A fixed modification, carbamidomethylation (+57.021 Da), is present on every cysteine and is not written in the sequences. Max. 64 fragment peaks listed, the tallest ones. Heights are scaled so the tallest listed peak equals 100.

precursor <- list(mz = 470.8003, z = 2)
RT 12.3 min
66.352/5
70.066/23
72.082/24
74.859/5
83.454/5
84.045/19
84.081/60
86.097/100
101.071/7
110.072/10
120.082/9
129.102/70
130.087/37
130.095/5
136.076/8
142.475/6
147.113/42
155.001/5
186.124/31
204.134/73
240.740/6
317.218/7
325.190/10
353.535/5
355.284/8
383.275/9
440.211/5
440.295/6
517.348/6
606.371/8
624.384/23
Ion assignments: 147.113: y1 | 204.134: y2 | 317.218: y3 | 383.275: b3 | 440.295: b4 | 624.384: b6 | 129.102: y1-H2O | 130.087: y1-NH3 | 186.124: y2-H2O | 606.371: b6-H2O | 355.284: a3 | 70.066: P immonium | 84.081: K-NH3 immonium | 86.097: L/I immonium
Best candidate: RIIGPSLGK
Posterior probability: 0.99
Alternatives: none
PTMs: none
Theoretical neutral mass: 939.5866 Da
Precursor mass error: -0.5 ppm
Explained intensity: 78%
Backbone bonds with an ion: 5 of 8
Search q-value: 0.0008
Protein's organism: Helicobacter pylori
Order taken from the database: R1-I3, P5-S6

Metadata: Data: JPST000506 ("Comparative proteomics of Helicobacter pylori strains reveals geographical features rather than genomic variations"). Experimental condition: organism: Helicobacter pylori. Cleaved with trypsin.